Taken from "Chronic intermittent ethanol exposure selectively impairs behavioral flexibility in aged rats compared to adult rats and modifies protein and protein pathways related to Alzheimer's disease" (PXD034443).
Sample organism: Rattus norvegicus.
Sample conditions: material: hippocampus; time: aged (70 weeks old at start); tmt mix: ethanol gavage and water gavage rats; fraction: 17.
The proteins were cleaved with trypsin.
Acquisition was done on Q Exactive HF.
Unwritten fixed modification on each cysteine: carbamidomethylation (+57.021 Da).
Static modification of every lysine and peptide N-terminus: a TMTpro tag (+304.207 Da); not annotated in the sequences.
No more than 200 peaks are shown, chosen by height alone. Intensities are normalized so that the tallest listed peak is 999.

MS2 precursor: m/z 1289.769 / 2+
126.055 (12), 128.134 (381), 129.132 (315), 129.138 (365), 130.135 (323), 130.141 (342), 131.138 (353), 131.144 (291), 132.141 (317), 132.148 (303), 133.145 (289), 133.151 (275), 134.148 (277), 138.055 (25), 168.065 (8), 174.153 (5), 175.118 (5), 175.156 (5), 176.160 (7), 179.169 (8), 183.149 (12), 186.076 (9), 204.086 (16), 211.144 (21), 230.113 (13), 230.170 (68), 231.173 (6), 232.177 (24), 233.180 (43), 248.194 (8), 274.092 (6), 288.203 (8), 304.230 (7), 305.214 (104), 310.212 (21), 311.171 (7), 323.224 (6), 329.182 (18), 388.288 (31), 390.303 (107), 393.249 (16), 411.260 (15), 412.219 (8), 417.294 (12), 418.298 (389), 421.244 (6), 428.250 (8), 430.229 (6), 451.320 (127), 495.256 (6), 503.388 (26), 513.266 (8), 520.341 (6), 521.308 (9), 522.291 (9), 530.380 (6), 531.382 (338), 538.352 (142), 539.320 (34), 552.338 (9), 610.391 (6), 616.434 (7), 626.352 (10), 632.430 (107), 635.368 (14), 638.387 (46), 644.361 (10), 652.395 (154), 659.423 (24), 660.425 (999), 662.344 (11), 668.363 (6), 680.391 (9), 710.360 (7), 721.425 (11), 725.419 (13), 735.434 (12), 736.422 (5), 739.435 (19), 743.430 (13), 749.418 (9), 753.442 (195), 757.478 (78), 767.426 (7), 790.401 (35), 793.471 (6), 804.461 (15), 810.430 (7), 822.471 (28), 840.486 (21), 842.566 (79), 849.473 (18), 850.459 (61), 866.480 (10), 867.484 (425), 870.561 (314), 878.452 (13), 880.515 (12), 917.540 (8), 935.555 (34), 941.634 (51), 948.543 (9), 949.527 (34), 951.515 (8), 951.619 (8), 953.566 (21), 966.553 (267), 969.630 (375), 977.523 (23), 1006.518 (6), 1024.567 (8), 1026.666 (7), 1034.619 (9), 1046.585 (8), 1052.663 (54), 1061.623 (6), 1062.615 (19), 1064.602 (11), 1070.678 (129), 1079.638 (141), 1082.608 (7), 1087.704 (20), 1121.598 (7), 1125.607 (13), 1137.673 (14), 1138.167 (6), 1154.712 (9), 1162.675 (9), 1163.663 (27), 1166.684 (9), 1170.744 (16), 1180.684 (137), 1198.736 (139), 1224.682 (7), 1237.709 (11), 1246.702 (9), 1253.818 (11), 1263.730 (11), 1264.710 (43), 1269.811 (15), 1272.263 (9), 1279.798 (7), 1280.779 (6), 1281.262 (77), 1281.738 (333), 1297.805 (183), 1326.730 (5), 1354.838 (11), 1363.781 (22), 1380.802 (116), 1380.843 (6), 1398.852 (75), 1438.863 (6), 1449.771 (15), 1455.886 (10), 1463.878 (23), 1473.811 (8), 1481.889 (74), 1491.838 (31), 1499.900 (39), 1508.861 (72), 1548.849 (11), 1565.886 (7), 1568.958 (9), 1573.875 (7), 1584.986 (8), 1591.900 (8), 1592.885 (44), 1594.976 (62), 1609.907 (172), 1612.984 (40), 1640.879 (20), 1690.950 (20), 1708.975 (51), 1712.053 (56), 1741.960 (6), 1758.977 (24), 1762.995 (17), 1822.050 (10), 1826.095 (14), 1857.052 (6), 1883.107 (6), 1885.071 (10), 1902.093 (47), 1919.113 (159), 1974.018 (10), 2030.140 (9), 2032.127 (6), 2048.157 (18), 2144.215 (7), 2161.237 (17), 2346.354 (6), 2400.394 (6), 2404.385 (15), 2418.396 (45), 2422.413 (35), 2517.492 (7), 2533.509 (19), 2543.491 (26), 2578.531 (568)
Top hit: LLEPLVTQVTTLVNTNSK
Confidence: 98%
Formula: C103[13C]14H202N24[15N]4O35
Explained intensity: 89%
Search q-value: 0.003
Matched peaks: 451.320 -> y1 +K, 538.352 -> y2 +S, 652.395 -> y3 +N, 753.442 -> y4 +T, 867.484 -> y5 +N, 966.553 -> y6 +V, 1079.638 -> y7 +L, 1180.684 -> y8 +T, 1281.738 -> y9 +T, 1380.802 -> y10 +V, 1508.861 -> y11 +Q, 1609.907 -> y12 +T, 1708.975 -> y13 +V, 1822.050 -> y14 +L, 1919.113 -> y15 +P, 2048.157 -> y16 +E, 2161.237 -> y17 +L, 418.298 -> b1 +L, 531.382 -> b2 +L, 660.425 -> b3 +E, 757.478 -> b4 +P, 870.561 -> b5 +L, 969.630 -> b6 +V, 1070.678 -> b7 +T, 1198.736 -> b8 +Q, 1297.805 -> b9 +V, 1398.852 -> b10 +T, 1499.900 -> b11 +T, 1612.984 -> b12 +L, 1712.053 -> b13 +V, 1826.095 -> b14 +N, 520.341 -> y2-H2O, 635.368 -> y3-NH3, 735.434 -> y4-H2O, 736.422 -> y4-NH3, 849.473 -> y5-H2O, 850.459 -> y5-NH3, 948.543 -> y6-H2O, 949.527 -> y6-NH3, 1061.623 -> y7-H2O, 1062.615 -> y7-NH3, 1162.675 -> y8-H2O, 1163.663 -> y8-NH3, 1263.730 -> y9-H2O, 1264.710 -> y9-NH3, 1363.781 -> y10-NH3, 1491.838 -> y11-NH3, 1591.900 -> y12-H2O, 1592.885 -> y12-NH3, 1690.950 -> y13-H2O, 1902.093 -> y15-NH3, 2030.140 -> y16-H2O, 2144.215 -> y17-NH3, 951.619 -> b6-H2O, 1052.663 -> b7-H2O, 1279.798 -> b9-H2O, 1380.843 -> b10-H2O, 1481.889 -> b11-H2O, 1594.976 -> b12-H2O, 390.303 -> a1, 503.388 -> a2, 632.430 -> a3, 842.566 -> a5, 941.634 -> a6, 1170.744 -> a8, 1269.811 -> a9, 1584.986 -> a12, 1281.262 -> precursor-NH3 2+, 2578.531 -> precursor, 183.149 -> int. PL-CO, 211.144 -> int. PL, 230.113 -> int. TQ, 310.212 -> int. PLV, 311.171 -> int. VTQ-H2O, 329.182 -> int. VTQ, 411.260 -> int. PLVT, 428.250 -> int. VTQV, 430.229 -> int. TQVT, 539.320 -> int. PLVTQ, 638.387 -> int. PLVTQV, 305.214 -> whole tag, 128.134 -> reporter ion, 129.132 -> reporter ion, 129.138 -> reporter ion, 130.135 -> reporter ion, 130.141 -> reporter ion, 131.138 -> reporter ion, 131.144 -> reporter ion, 132.141 -> reporter ion, 132.148 -> reporter ion, 133.145 -> reporter ion, 133.151 -> reporter ion, 134.148 -> reporter ion